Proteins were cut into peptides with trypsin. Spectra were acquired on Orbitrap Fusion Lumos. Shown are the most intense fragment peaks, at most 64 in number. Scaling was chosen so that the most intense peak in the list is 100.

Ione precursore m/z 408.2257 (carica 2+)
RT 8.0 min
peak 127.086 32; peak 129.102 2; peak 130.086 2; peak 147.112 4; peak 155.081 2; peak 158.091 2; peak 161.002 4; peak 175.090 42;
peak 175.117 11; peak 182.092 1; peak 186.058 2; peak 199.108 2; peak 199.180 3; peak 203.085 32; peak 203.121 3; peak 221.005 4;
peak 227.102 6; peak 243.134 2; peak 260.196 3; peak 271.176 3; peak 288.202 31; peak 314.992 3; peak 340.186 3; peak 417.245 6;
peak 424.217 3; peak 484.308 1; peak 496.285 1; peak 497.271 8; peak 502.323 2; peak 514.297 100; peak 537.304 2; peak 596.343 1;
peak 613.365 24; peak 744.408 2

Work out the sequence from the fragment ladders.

The precursor appears at m/z 408.2257 with charge 2+; its neutral mass is 814.437 Da.

The y ions, taken from the C-terminus, build up from water plus a proton (19.018):
y1 175.117: +156.099 = R
y2 288.202: +113.085 = L/I
y3 417.245: +129.043 = E
y4 514.297: +97.052 = P
y5 613.365: +99.068 = V
y6 744.408: +131.043 = M
What is left from the last y ion to MH+: 71.04 = A

So the match is AMVPELR, and its mass works out to 814.437 Da. The masses do not tell L from I, so that choice is not read from the ladders.

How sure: 99%
Annotated peaks: 514.297 -> y4+, 175.090 -> a2+, 203.085 -> b2+, 288.202 -> y2+, 613.365 -> y5+, 175.117 -> y1+, 497.271 -> y4-NH3+, 227.102 -> internal-PE, 417.245 -> y3+, 271.176 -> y2-NH3+, 340.186 -> internal-PEL, 199.108 -> internal-PE-CO, 744.408 -> y6+, 243.134 -> internal-EL, 158.091 -> y1-NH3+, 596.343 -> y5-NH3+, 496.285 -> y4-H2O+